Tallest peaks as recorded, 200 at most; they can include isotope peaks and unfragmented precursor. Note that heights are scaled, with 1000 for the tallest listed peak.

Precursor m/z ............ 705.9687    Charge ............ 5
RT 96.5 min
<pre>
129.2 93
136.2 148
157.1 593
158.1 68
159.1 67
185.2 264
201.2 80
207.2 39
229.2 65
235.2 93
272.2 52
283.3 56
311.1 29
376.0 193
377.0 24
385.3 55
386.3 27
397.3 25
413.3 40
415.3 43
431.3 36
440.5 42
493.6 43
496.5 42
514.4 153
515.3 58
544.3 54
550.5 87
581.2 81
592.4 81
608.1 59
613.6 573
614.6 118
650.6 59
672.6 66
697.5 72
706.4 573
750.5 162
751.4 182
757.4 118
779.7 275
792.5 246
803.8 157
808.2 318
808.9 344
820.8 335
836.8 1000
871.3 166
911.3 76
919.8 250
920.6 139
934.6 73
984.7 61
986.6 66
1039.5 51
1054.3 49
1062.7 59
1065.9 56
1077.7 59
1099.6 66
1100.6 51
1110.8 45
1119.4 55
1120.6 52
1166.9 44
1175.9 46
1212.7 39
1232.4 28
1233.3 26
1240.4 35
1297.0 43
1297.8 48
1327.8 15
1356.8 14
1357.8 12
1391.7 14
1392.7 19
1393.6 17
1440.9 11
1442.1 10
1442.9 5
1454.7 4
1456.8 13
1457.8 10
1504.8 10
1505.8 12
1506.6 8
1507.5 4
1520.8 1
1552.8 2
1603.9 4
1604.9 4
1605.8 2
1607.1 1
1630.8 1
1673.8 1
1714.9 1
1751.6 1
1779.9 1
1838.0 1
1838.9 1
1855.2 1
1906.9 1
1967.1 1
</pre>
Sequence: AILDIERPDLM[Oxidation]IYEPHFTYSLLEHVELPR - 98%
Modified residues: oxidation on M11
Formula: C162H249N39O47S
Precursor mass error: +1.6 ppm
Intensity explained: 45%
Backbone bonds with an ion: 12 of 28
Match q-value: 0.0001
Protein: Dematin (Dmtn, Q9WV69)
Location: 52-80
Neutral mass: 3524.807 Da
Order not shown by the fragments: A1-I2, L3-D4, I5-I12, H16-S20, H24-V25, P28-R29
Ion assignments:
136.2 → imm. Y
157.1 → a2 or y1-H2O
185.2 → b2
272.2 → y2
376.0 → y6 2+
385.3 → y3
413.3 → b4
440.5 → y7 2+
514.4 → y4
515.3 → y4 isotope
581.2 → y14 3+
613.6 → y5 or y15 3+
750.5 → y6
808.2 → b20 3+
836.8 → b14-NH3 2+
871.3 → y14 2+
919.8 → y15 2+
1065.9 → y17 2+
1838.0 → y15
1838.9 → y15 isotope
1967.1 → y16

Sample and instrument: The sample was taken from Mus musculus. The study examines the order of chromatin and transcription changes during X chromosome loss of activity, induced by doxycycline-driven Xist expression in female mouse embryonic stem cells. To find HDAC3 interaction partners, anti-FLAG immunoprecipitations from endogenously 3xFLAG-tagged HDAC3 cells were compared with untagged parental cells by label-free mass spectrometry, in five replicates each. Recorded for this sample: strain: TX1072 female embryonic stem cell line or derived clone; material: embryonic stem cell nuclear extract; extract: anti-FLAG immunoprecipitation, on-bead digest. Peptides were generated by digestion with trypsin. The spectra come from Orbitrap Fusion, and fragmentation was by HCD. Expect fragment mass errors of up to 0.5 m/z.